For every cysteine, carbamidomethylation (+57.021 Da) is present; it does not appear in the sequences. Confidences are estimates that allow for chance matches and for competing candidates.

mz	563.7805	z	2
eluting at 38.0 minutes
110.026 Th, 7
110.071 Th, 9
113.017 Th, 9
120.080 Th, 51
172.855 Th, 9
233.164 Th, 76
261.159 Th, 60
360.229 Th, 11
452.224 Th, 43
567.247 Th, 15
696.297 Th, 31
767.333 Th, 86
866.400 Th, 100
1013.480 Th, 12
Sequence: LFVAEDYGGR (prob. 99%)
Mods: none
Calculated monoisotopic mass: 1125.5455 Da
Mass error: +0.9 ppm
Backbone bonds with an ion: 6 of 9
Precursor neutral mass: 1125.546 Da
Cleavage: one end was not made by the enzyme
Order not fixed by the main ion series: Y7-R10
Interpreted peaks:
immonium F: 120.080
a2: 233.164
b2: 261.159
b3: 360.229
y4: 452.224
y5: 567.247
y6: 696.297
y7: 767.333
y8: 866.400
y9: 1013.480

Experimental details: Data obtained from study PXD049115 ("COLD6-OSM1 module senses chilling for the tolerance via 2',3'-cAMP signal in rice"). Sample organism: Oryza sativa. Experimental condition: material: seedling; genotype: COLD6ind-GFP transgenic; treatment: chilling 4 °C; time: 1 h chilling, three-leaf stage; extract: anti-GFP co-immunoprecipitation. Proteolytic enzyme: trypsin. Acquisition: HCD on Orbitrap Fusion Lumos.